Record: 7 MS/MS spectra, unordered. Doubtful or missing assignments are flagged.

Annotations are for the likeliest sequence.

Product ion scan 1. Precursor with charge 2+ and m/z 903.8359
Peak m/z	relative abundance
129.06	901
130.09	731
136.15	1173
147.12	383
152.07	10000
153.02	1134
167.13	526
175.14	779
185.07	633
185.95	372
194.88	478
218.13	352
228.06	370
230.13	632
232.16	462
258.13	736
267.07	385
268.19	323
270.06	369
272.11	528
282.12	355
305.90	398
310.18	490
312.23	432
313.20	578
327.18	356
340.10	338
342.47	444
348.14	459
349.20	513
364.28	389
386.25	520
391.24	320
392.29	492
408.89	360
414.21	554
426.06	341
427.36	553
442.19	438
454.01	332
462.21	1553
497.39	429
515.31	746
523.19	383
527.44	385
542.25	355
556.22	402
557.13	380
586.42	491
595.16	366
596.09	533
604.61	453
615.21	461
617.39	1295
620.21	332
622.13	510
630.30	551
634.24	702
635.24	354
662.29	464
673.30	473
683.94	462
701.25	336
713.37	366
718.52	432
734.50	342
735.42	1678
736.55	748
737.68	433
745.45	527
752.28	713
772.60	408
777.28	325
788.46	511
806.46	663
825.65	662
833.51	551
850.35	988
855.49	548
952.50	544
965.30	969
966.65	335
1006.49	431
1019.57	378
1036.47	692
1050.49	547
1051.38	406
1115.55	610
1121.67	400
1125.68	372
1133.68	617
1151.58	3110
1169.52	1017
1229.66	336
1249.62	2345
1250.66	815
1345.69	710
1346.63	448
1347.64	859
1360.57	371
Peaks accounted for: b2-H2O 185.07; y2 232.16; b3-H2O 313.20; b4-H2O 442.19; y4 462.21; b6-H3PO4 586.42; y6-NH3 617.39; y6 634.24; y6 iso1 635.24; b7-H3PO4 673.30; y7 735.42; y7 iso1 736.55; y8 850.35; y9 965.30; y10 1036.47; y13-H3PO4 1249.62; y13-H3PO4 iso1 1250.66; y13 1347.64
Proposed peptide: TTQEGS[+79.9663]SADDTGDTEGR (confidence 0.50); or TTQEGSS[+79.9663]ADDTGDTEGR (confidence 0.35); or TT[+79.9663]QEGSSADDTGDTEGR (confidence 0.05); or T[+79.9663]TQEGSSADDTGDTEGR (confidence 0.05)
The site of the modification is ambiguous.

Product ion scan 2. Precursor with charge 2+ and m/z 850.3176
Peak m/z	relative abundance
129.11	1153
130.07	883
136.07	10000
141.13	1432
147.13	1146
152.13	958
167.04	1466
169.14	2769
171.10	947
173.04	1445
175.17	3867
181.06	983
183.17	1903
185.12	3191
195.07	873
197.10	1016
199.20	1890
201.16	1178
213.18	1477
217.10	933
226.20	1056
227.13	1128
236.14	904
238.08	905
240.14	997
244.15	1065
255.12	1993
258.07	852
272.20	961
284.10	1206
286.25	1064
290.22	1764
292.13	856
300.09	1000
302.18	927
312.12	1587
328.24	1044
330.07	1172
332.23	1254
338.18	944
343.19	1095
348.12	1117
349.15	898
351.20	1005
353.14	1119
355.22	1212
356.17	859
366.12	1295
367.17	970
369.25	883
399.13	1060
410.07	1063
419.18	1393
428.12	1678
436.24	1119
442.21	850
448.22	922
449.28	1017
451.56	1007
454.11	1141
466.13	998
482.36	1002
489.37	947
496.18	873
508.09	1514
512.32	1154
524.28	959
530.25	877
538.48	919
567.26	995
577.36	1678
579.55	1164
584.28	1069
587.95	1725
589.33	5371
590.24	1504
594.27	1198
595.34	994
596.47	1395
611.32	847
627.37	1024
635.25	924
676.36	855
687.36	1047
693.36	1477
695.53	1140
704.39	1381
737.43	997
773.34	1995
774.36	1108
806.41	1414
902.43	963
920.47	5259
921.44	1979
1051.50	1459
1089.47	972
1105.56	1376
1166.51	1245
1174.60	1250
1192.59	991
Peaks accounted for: y1 175.17; b2-H3PO4 183.17; y2 290.22; b3-H3PO4 312.12; b4-H3PO4 399.13; b3 410.07; y3 419.18; b6-H3PO4 584.28; y5 589.33; y5 iso1 590.24; y6-NH3 687.36; y6 704.39; y7-H3PO4 773.34; y7-H3PO4 iso1 774.36; y8-H3PO4 920.47; y8-H3PO4 iso1 921.44; y10-H3PO4 1105.56; y11-H3PO4 1192.59
Proposed peptide: IS[+79.9663]ESGQFS[+79.9663]DGLEDR (confidence 0.55); or ISES[+79.9663]GQFS[+79.9663]DGLEDR (confidence 0.45)
The site of the modification is ambiguous.

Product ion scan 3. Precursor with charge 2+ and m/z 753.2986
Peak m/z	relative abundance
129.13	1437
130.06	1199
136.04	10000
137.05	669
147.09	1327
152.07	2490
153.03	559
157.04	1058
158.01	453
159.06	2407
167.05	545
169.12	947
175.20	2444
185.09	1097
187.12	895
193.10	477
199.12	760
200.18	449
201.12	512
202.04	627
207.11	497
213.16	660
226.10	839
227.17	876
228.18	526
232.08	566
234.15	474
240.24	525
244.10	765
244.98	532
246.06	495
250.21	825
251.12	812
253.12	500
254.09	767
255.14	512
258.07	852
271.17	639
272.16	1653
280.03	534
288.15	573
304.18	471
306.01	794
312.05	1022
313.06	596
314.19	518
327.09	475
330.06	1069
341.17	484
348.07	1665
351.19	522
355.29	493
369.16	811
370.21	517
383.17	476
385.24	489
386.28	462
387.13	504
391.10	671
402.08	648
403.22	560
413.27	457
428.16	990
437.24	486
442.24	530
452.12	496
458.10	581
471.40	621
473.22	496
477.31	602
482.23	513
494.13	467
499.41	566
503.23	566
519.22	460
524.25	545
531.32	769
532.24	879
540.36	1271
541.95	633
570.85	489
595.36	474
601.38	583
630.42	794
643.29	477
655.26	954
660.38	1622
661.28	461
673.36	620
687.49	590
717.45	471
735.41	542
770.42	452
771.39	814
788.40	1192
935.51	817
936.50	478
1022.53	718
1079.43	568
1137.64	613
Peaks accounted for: y1-H2O 157.04; y1 175.20; b2-NH3 185.09; b2 202.04; y2 288.15; a3 341.17; b3-H2O 351.19; b3 369.16; y3-NH3 385.24; b5-H3PO4 473.22; y4 531.32; y5 660.38; y5 iso1 661.28; y6-H2O 770.42; y6-NH3 771.39; y6 788.40; y7 935.51; y7 iso1 936.50; y8 1022.53; y9 1137.64
Proposed peptide: SNS[+79.9663]DSFQEENLR (confidence 0.75); or S[+79.9663]NSDSFQEENLR (confidence 0.15); or SNSDS[+79.9663]FQEENLR (confidence 0.10)
The site of the modification is ambiguous.

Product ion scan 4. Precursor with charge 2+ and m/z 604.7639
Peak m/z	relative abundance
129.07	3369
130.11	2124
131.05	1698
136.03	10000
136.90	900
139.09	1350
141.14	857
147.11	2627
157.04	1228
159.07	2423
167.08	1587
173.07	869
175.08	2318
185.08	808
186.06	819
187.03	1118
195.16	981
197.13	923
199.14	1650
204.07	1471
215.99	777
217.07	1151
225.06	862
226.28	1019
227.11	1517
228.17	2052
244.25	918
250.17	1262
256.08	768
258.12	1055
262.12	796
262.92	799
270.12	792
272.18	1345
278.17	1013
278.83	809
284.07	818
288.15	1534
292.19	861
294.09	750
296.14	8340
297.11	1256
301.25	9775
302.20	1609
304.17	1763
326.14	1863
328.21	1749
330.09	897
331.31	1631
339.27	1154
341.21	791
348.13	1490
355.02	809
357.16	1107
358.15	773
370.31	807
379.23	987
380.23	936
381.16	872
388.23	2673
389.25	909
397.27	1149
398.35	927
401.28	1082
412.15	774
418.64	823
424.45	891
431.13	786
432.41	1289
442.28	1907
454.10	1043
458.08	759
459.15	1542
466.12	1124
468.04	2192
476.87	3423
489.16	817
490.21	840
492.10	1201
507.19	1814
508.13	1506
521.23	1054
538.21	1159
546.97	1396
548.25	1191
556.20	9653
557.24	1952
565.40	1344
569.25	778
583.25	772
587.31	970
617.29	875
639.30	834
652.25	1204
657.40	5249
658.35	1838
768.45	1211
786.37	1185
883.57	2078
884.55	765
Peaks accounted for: y1-H2O 129.07; b2-H2O 141.14; y1 147.11; b2 159.07; y2 204.07; b3-H3PO4 228.17; y3 301.25; b3 326.14; y4 388.23; y4 iso1 389.25; y5-NH3 or y9(2+) 442.28; y10-H3PO4(2+) 476.87; b7-H3PO4 652.25; y7 657.40; y7 iso1 658.35; y8-H2O 768.45; y8 786.37; y9 883.57; y9 iso1 884.55
Proposed peptide: SAS[+79.9663]PETPASPGK (confidence 0.98)

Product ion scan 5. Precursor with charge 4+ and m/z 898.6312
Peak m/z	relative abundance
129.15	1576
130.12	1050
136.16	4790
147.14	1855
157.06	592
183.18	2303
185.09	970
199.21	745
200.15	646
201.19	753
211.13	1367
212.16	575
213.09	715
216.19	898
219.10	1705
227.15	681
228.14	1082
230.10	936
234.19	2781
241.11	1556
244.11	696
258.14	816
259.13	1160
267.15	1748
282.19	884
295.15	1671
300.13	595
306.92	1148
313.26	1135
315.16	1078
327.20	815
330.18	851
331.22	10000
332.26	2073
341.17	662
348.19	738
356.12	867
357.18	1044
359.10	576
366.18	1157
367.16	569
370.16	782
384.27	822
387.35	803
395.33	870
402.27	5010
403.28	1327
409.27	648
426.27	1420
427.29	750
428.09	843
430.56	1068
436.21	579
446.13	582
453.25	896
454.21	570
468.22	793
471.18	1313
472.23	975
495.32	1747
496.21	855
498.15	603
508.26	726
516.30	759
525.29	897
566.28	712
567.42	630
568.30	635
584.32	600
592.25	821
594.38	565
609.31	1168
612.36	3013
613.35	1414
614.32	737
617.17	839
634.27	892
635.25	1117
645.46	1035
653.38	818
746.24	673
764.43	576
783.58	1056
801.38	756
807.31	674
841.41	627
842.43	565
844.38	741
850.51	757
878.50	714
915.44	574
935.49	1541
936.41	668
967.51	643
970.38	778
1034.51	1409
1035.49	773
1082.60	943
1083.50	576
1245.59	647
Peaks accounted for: y1-H2O 129.15; imm. Y 136.16; y1 147.14; y2-H2O 216.19; y2 234.19; a2 267.15; b2 295.15; y6(2+) 306.92; y3-H2O 313.26; y3 331.22; b3-H2O 348.19; b3 366.18; y4-H2O 384.27; y4 402.27; y4 iso1 403.28; b4 495.32; b5-NH3 592.25; y6-H2O 594.38; b5 609.31; y6 612.36; y6 iso1 613.35; y8 783.58; y15-H3PO4(2+) 801.38; b7 807.31; b8 878.50; b9 935.49; b9 iso1 936.41; y10-H3PO4 967.51; b10 1034.51; b10 iso1 1035.49; y11-H3PO4 1082.60; y11-H3PO4 iso1 1083.50; y12-H3PO4 1245.59
Proposed peptide: YMAENPTAGVVQEEEEDNLEYDS[+79.9663]DGNPIAPSK (confidence 0.95)

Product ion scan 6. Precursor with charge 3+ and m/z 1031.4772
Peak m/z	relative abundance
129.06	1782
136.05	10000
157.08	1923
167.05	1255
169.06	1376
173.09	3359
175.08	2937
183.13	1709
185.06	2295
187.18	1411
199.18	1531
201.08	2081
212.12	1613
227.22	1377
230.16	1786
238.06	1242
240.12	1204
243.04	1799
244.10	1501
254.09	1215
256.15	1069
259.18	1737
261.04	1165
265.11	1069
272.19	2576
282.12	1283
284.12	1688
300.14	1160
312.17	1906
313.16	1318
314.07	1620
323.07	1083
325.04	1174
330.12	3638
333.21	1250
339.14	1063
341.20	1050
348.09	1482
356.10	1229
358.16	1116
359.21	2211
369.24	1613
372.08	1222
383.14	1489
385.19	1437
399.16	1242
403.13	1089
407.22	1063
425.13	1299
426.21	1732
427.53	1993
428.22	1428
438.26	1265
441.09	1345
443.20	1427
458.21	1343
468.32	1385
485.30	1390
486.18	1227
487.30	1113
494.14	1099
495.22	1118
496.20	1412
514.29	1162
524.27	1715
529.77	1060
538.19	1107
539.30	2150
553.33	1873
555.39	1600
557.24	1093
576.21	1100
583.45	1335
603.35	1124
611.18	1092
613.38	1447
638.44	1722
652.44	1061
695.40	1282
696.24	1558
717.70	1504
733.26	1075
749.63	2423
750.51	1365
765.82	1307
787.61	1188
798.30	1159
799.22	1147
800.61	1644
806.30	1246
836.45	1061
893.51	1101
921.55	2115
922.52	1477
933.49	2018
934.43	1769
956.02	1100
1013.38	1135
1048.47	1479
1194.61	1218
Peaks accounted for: no ion series assigned
Proposed peptide: unknown

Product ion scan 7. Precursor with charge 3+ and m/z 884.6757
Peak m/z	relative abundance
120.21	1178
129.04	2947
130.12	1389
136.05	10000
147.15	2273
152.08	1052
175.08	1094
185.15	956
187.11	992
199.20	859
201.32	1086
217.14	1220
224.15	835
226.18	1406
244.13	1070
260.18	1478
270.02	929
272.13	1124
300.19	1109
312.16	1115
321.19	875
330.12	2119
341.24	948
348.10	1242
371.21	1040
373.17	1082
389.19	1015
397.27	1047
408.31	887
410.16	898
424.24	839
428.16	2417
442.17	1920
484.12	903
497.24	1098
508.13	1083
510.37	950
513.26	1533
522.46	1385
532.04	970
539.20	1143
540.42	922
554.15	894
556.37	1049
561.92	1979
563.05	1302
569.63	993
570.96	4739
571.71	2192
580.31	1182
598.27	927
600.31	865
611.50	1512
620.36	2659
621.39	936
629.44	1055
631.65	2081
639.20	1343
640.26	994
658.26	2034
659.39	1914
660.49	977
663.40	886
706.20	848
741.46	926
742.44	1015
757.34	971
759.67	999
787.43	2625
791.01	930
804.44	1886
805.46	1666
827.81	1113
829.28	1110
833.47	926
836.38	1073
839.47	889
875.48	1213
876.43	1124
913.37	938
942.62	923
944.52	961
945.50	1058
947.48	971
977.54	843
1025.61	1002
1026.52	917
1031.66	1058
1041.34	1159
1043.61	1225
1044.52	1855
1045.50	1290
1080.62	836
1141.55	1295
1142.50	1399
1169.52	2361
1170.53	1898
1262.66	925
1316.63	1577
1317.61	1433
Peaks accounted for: no ion series assigned
Proposed peptide: not identified

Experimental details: Sample source (organism): Mus musculus. Data acquired on Orbitrap Fusion Lumos. Expect fragment mass errors of up to 0.5 m/z.